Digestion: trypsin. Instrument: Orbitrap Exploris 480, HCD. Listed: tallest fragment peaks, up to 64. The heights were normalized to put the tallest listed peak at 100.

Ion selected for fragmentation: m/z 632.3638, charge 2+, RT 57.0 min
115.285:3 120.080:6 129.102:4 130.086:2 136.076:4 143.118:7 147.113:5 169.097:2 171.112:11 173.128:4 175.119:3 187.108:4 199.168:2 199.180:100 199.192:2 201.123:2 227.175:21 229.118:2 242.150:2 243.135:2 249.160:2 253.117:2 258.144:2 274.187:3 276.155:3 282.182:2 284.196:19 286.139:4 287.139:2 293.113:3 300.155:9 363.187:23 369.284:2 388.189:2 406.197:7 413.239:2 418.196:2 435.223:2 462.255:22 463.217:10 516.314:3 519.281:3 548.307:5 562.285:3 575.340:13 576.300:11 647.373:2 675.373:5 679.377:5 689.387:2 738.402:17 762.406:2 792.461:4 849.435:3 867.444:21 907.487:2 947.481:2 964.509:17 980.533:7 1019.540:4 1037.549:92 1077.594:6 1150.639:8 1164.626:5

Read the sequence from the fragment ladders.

The precursor at m/z 632.3638 with charge 2+ has a neutral mass of 1262.713 Da.

The y series goes from the C-terminus, and its starting value is water plus a proton (19.018):
y1 147.113: +128.095 = K
y2 276.155: +129.042 = E
y3 363.187: +87.032 = S
y4 462.255: +99.068 = V
y5 575.340: +113.085 = L/I
y6 738.402: +163.062 = Y
y7 867.444: +129.042 = E
y8 980.533: +113.089 = L/I
y9 1037.549: +57.016 = G
y10 1150.639: +113.090 = L/I
Taking the last y ion from MH+ leaves 113.08 = L/I

Start at 1.007 (a proton) and follow the b series from the N-terminus:
b2 227.175: +226.168 = a mass that would fit L/I + L/I
b3 284.196: +57.021 = G
b 689.387: +405.191 = an unresolved gap

The match is LIGLEYIVSEK (calculated mass 1262.712 Da). Note that the steps do not separate L from I.

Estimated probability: 0.95
Peak annotations: 129.102 [y(1)-18] | 130.086 [y(1)-17] | 136.076 [immonium Y] | 143.118 [internal IG-28] | 147.113 [y(1)] | 169.097 [internal VS-18] | 171.112 [internal IG] | 187.108 [internal VS] | 199.180 [a(2)] | 227.175 [b(2)] | 243.135 [internal LE] | 258.144 [y(2)-18] | 276.155 [y(2)] | 284.196 [b(3)] | 293.113 [internal EY] | 300.155 [internal GLE] | 363.187 [y(3)] | 388.189 [internal LEY-18] | 406.197 [internal LEY] | 413.239 [internal IGLE] | 462.255 [y(4)] | 463.217 [internal GLEY] | 519.281 [y(9)(2+)] | 575.340 [y(5)] | 689.387 [b(6)] | 738.402 [y(6)] | 849.435 [y(7)-18] | 867.444 [y(7)] | 980.533 [y(8)] | 1019.540 [y(9)-18] | 1037.549 [y(9)] | 1150.639 [y(10)]